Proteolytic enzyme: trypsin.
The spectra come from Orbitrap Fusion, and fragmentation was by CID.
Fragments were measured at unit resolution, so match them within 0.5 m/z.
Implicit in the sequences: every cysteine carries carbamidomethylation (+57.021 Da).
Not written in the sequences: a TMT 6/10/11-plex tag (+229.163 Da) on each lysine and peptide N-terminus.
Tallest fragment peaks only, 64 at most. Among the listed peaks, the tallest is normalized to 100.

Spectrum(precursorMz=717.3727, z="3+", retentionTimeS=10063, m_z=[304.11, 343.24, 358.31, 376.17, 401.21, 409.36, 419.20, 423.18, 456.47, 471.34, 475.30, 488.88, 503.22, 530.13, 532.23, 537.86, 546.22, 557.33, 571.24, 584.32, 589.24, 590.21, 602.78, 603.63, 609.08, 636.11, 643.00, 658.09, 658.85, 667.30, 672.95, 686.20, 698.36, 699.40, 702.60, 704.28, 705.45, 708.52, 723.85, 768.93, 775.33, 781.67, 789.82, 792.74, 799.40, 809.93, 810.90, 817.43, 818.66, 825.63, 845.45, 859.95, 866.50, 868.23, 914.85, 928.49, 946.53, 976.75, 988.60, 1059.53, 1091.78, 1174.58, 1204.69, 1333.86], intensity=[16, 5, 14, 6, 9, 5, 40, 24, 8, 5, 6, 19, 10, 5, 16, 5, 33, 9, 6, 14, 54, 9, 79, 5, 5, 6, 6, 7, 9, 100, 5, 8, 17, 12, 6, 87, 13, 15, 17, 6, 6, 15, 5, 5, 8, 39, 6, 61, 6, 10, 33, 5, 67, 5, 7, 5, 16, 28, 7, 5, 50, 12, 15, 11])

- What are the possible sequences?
  LLQNFMDLELDGLDER
Confidence: very strong

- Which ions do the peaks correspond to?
  y(2) +ER: 304.11
y(3) +D: 419.20
y(4) +L: 532.23
y(5) +G: 589.24
y(6) +D: 704.28
y(7) +L: 817.43
y(7)^2: 409.36
y(8) +E: 946.53
y(9) +L: 1059.53
y(9)^2: 530.13
y(10) +D: 1174.58
b(1) +L: 343.24
b(3) +LQ: 584.32
b(4) +N: 698.36
b(5) +F: 845.45
b(5)^2: 423.18
b(6)^2 +M: 488.88
b(7)^2 +D: 546.22
b(8) +L: 1204.69
b(8)^2: 602.78
b(9)^2 +E: 667.30
b(10)^2 +L: 723.85
b(11)^2 +D: 781.67
b(12)^2 +G: 809.93
b(13)^2 +L: 866.50
b(15)^2 +DE: 988.60
y(3)-H2O: 401.21
y(5)-H2O: 571.24
y(6)-H2O: 686.20
y(7)-H2O: 799.40
y(8)-H2O: 928.49
b(9)-H2O^2 or b(9)-NH3^2: 658.85
y(5) 13C: 590.21
y(6) 13C: 705.45

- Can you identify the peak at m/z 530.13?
  The peak at m/z 530.13 belongs to y(9)^2, i.e. the last 9 residues (LELDGLDER), charge 2+.

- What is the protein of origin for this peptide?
  Uncharacterized protein (PAPYR_5278, A0ABQ8UHR1), residues 587 to 602.

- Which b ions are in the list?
  b1, b3, b4, b5, b6, b7, b8, b9, b10, b11, b12, b13 and b15.